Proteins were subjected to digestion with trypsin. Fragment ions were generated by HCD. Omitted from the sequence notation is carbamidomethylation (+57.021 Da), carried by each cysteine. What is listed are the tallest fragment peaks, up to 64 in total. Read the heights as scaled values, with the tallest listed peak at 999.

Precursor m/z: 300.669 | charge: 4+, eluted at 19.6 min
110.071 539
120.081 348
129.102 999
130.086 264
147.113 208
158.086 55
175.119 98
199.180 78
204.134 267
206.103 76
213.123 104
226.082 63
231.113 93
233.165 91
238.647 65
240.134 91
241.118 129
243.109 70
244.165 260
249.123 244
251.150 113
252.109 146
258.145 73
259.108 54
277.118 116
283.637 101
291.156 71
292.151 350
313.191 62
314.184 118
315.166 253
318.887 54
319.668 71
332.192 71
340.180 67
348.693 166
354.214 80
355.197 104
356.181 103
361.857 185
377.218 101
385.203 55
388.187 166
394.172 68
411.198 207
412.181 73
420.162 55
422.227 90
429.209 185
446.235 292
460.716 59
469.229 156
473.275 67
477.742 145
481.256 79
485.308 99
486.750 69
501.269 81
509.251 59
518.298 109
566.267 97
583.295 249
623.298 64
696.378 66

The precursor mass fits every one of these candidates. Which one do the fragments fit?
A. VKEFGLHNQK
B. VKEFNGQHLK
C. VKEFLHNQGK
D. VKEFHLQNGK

The answer is VKEFLHNQGK, option C. b and y ions with a match: 5 for A, 5 for B, 10 for C and 7 for D.

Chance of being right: 99%
Ion assignments: H immonium at 110.07; F immonium at 120.08; y1-H2O at 129.10; y1-NH3 at 130.09; y1 at 147.11; y3-NH3²⁺ at 158.09; y2 at 204.13; internal KE-H2O at 240.13; internal NQ at 243.11; internal EF-CO at 249.12; internal LH at 251.15; internal HN at 252.11; internal KE at 258.15; internal EF-H2O at 259.11; internal EF at 277.12; y5-NH3²⁺ at 283.64; y5²⁺ at 292.15; y3-H2O at 314.18; y3-NH3 at 315.17; y3 at 332.19; y6-NH3²⁺ at 340.18; y6²⁺ at 348.69; y7²⁺ at 422.23; y4-NH3 at 429.21; y4 at 446.24; y8-H2O²⁺ at 477.74; y8²⁺ at 486.75; internal KEFL at 518.30; y5-NH3 at 566.27; y5 at 583.30; y6 at 696.38